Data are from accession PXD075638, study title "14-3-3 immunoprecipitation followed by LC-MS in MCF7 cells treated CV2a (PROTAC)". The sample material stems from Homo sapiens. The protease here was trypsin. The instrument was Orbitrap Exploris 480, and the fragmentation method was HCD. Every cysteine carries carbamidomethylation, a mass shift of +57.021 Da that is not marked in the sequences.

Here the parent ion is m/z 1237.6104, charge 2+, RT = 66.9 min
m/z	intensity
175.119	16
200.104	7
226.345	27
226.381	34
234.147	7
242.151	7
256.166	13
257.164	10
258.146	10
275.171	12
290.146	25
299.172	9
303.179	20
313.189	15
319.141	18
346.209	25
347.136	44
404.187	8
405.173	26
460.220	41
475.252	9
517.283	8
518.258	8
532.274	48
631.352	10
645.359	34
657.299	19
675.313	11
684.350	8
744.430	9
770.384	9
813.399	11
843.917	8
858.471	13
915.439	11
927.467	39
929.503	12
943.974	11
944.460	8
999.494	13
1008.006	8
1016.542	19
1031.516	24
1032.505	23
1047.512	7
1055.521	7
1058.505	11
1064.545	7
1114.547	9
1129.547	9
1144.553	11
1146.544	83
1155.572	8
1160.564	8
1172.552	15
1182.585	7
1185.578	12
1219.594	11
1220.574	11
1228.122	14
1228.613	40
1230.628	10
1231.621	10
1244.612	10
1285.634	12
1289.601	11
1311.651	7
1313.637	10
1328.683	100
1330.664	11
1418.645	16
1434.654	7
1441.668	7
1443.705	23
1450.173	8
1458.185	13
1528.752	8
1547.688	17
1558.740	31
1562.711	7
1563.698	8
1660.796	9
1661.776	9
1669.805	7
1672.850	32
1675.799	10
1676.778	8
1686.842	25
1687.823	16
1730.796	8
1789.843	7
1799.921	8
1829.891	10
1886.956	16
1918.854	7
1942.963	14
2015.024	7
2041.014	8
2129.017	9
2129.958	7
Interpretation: [Formyl]-NGFIQSLKDDPSQSANVLGEAQK 80%
Neutral mass: 2473.206 Da
Peak annotations: 275.171 (y2 +QK); 346.209 (y3 +A); 475.252 (y4 +E); 532.274 (y5 +G); 645.359 (y6 +L); 744.430 (y7 +V); 858.471 (y8 +N); 929.503 (y9 +A); 1016.542 (y10 +S); 1231.621 (y12 +SQ); 1328.683 (y13 +P); 1443.705 (y14 +D); 1558.740 (y15 +D); 1686.842 (y16 +K); 843.917 (y16^2); 1799.921 (y17 +L); 1886.956 (y18 +S); 943.974 (y18^2); 2015.024 (y19 +Q); 1008.006 (y19^2); 1064.545 (y20^2 +I); 347.136 (b3 +[Formyl]-NGF); 460.220 (b4 +I); 675.313 (b6 +QS); 1031.516 (b9 +LKD); 1146.544 (b10 +D); 1730.796 (b16); 1829.891 (b17 +V); 915.439 (b17^2); 1942.963 (b18 +L); 2129.017 (b20 +GE); 257.164 (y2-H2O); 258.146 (y2-NH3); 1311.651 (y13-NH3); 1669.805 (y16-NH3); 657.299 (b6-H2O); 770.384 (b7-H2O); 1441.668 (b13-NH3); 1155.572 (b22-H2O^2); 319.141 (a3); 1228.613 (precursor-H2O^2); 200.104 (int. AQ); 242.151 (int. IQ)